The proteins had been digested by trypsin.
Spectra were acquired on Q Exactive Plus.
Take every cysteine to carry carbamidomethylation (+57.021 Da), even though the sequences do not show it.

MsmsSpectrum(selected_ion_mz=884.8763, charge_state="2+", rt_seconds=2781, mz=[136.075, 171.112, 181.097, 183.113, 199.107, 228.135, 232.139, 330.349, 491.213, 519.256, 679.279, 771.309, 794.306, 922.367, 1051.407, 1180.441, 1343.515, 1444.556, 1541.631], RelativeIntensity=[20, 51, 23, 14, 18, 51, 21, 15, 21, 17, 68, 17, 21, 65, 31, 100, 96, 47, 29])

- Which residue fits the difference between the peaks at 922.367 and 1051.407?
  Observed 129.040, residue mass 129.043, matched to glutamate (E).

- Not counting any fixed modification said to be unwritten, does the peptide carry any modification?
  No, nothing to report.

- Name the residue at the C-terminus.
  Arginine, written R.

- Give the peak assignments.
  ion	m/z
y2 +GR	232.139
y5 +GTE	519.256
y6 +C	679.279
y7 +D	794.306
y8 +Q	922.367
y9 +E	1051.407
y10 +E	1180.441
y11 +Y	1343.515
y12 +T	1444.556
y13 +P	1541.631
y13++	771.309
b2 +LN	228.135
internal-PT-CO	171.112
internal-PT-H2O	181.097
internal-PT	199.107
internal-PTYE	491.213
Imm-Y	136.075

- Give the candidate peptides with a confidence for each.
  LNPTYEEQDCGTEGR - 0.99